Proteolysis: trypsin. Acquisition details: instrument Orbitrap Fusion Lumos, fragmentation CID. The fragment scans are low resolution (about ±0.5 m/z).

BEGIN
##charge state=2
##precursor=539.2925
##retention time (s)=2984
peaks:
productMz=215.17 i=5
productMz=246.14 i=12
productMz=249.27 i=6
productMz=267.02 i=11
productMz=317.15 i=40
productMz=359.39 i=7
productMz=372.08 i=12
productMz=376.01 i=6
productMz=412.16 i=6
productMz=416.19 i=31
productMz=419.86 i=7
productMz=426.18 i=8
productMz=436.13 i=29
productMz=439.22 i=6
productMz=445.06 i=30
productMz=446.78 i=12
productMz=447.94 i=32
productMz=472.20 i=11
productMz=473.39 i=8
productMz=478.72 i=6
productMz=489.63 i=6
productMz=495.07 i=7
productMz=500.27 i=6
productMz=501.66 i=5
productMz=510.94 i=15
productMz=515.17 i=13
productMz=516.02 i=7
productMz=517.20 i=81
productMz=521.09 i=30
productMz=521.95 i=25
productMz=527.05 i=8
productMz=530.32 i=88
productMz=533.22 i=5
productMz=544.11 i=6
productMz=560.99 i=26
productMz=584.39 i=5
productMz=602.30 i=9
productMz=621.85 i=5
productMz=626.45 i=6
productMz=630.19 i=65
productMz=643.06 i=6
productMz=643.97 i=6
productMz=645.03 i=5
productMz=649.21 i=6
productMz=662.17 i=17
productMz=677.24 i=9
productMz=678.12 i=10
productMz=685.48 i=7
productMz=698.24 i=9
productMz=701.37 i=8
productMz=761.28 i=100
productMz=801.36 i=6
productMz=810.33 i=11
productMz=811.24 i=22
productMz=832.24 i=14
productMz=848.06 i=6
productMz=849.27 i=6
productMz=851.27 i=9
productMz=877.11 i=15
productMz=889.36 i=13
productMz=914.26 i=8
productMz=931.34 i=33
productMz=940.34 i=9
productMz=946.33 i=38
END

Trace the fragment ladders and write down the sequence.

With a charge of 2+, the precursor at m/z 539.2925 amounts to 1076.570 Da as a neutral molecule.

y-ion ladder, read starting at the C-terminus, from H2O plus a proton (19.018):
y2 246.14: +227.12 = a mass that would fit A + R, or K/Q + V, or L/I + N
y4 416.19: +170.05 = a mass that would fit A + V, or G + L/I
y5 517.20: +101.01 = T
y6 630.19: +112.99 = L/I
y7 761.28: +131.09 = M
y8 889.36: +128.08 = K/Q
y9 946.33: +56.97 = G
Delta (MH+ - last y): 131.25 = M

Reading the b ions from the N-terminus, with a proton (1.007) as the start:
b 317.15: +316.14 = an unassigned stretch
b 447.94: +130.79 = M
b 560.99: +113.05 = L/I
b 662.17: +101.18 = T
b 832.24: +170.07 = a mass that would fit A + V, or G + L/I
b 931.34: +99.10 = V
Last b ion to MH+ minus water: 128.23 = K/Q

The steps fix MG(K/Q)MLT[170.07 Da]V(K/Q), where a mass stands for residues that they leave open. L = Leu or Ile.

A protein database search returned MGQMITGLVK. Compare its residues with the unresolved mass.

GL weighs 170.106, for the gap of 170.07.
The whole peptide comes to 1076.572 Da, against 1076.570 measured.

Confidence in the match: 0.99
Labelled peaks: {"246.14": "y2", "416.19": "y4", "517.20": "y5", "630.19": "y6", "761.28": "y7", "889.36": "y8", "445.06": "y8^2", "946.33": "y9", "317.15": "b3", "447.94": "b4", "560.99": "b5", "662.17": "b6", "832.24": "b8", "931.34": "b9", "436.13": "y8-H2O^2", "544.11": "b5-NH3", "914.26": "b9-NH3", "530.32": "precursor-H2O^2"}